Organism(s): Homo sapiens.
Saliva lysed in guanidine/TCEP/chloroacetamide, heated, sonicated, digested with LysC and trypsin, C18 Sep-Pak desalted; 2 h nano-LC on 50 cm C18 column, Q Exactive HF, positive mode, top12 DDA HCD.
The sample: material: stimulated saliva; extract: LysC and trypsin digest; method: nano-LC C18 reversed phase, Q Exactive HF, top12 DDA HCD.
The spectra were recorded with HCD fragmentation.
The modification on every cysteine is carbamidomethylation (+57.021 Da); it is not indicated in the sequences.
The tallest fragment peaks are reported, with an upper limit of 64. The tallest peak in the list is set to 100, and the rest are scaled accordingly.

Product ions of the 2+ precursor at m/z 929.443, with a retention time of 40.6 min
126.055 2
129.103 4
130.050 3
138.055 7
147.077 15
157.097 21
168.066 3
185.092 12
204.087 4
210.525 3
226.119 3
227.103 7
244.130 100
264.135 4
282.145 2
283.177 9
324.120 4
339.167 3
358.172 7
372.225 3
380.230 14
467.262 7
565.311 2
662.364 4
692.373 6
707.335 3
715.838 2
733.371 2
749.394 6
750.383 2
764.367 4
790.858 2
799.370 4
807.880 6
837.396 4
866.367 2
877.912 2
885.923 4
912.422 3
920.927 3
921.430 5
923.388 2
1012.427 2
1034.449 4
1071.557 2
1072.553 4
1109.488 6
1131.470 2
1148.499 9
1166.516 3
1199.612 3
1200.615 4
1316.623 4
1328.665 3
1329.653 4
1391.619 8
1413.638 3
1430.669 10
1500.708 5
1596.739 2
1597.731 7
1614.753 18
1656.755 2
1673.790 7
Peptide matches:
#1 SPPGKPQGPPQQEGN(deam)NPQ 50%
#2 SPPGKPQGPPQQ(deam)EGNNPQ 30%
#3 SPPGKPQGPPQ(deam)QEGNNPQ 15%
Neutral mass: 1856.871 Da
Explained peaks (best match):
  147.08 y1
  244.13 y2
  358.17 y3
  1012.43 y9
  1109.49 y10
  1166.52 y11
  1391.62 y13
  1673.79 y16
  837.40 y16^2
  885.92 y17^2
  185.09 b2
  282.15 b3
  339.17 b4
  467.26 b5
  692.37 b7
  749.39 b8
  1071.56 b11
  1199.61 b12
  1328.67 b13
  1500.71 b15
  1614.75 b16
  807.88 b16^2
  130.05 y1-NH3
  226.12 y2-H2O
  227.10 y2-NH3
  1148.50 y11-H2O
  1656.76 y16-NH3
  264.14 b3-H2O
  1596.74 b16-H2O
  1597.73 b16-NH3
  799.37 b16-NH3^2
  157.10 a2
  920.93 prec-NH3^2
  283.18 internal PGK
  380.23 internal PPGK
  565.31 internal PGKPQG
  921.43 prec-NH3^2+i
  1200.62 b12+i